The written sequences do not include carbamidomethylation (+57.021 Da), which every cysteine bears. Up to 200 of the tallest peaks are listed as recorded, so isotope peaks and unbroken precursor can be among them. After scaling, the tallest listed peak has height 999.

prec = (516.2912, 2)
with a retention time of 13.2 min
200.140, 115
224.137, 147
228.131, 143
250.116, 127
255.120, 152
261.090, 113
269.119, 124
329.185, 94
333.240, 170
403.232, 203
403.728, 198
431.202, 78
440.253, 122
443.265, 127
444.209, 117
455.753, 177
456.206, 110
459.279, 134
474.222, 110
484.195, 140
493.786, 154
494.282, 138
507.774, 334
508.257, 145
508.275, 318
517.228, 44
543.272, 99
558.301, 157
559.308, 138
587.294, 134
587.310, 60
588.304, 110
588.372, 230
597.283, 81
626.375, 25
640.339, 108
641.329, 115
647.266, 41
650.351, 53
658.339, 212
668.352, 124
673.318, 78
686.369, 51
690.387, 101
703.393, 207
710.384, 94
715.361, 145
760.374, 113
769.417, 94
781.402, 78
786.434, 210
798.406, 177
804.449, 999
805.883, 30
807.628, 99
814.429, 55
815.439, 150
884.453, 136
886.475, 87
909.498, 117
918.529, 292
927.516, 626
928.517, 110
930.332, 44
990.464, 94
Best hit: NITDKELAK (98%)
Modifications: none
Formula: C44H78N12O16
Backbone bonds with an ion: 4 of 8
Source protein: DNA 3'-5' helicase (SAMN05444388_11650, A0A1M5V8W7)
Protein's organism: Flavobacterium johnsoniae
Measured neutral mass: 1030.568 Da
Peak labels:
| m/z | ion |
|---|---|
| 588.372 | y5 |
| 703.393 | y6 |
| 804.449 | y7 |
| 228.131 | b2 |
| 329.185 | b3 |
| 444.209 | b4 |
| 814.429 | b7 |
| 686.369 | y6-17 |
| 786.434 | y7-18 |
| 200.140 | a2 |
| 507.774 | precursor-17^2 |
| 474.222 | internal TDKE |
| 508.275 | precursor-17^2 isotope |

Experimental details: The sample was prepared from Flavobacterium johnsoniae. Recorded for this sample: medium: CYE medium. Proteins were subjected to digestion with trypsin. The peptides were measured on timsTOF Pro.